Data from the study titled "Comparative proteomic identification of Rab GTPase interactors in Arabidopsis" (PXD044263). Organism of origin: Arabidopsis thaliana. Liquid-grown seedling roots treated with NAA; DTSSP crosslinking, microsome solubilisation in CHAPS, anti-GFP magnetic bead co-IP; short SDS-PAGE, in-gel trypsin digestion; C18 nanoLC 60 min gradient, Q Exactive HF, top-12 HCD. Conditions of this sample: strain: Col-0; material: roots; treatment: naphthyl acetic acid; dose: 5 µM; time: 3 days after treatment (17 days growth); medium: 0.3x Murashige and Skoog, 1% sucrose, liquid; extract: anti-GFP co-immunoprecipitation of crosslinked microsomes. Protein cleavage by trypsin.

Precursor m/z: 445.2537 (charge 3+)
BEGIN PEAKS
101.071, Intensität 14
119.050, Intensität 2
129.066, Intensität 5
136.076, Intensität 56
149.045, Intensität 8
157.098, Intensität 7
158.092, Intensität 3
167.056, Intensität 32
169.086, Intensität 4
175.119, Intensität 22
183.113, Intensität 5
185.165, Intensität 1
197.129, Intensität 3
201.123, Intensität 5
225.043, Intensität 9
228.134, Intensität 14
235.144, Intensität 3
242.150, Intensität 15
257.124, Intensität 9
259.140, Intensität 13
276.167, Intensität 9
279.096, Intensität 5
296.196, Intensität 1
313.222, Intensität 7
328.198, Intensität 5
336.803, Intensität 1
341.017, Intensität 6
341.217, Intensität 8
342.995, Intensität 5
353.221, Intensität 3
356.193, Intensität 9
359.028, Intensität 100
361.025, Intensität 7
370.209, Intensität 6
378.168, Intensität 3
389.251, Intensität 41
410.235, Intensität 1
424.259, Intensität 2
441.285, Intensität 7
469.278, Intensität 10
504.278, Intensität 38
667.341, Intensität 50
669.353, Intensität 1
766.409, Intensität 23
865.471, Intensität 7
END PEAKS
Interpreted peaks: 175.119 (y1 +R), 276.167 (y2 +T), 389.251 (y3 +I), 504.278 (y4 +D), 667.341 (y5 +Y), 766.409 (y6 +V), 865.471 (y7 +V), 129.066 (b2 +GA), 228.134 (b3 +V), 356.193 (b5 +GA), 469.278 (b6 +L), 158.092 (y1-17), 259.140 (y2-17), 101.071 (a2), 328.198 (a5), 441.285 (a6), 157.098 (int(VG)), 242.150 (int(GAL)), 279.096 (int(YD)), 341.217 (int(VGAL)), 378.168 (int(VYD)), 136.076 (immonium Y)
Putative peptide: GAVGALVVYDITR
Certainty: 0.99
Mods: none | Elemental formula: C60H100N16O18 | Calculated monoisotopic mass: 1332.7402 Da | Mass error: -0.7 ppm | Neutral mass: 1332.739 Da | Order taken from the database: G1-A2, G4-A5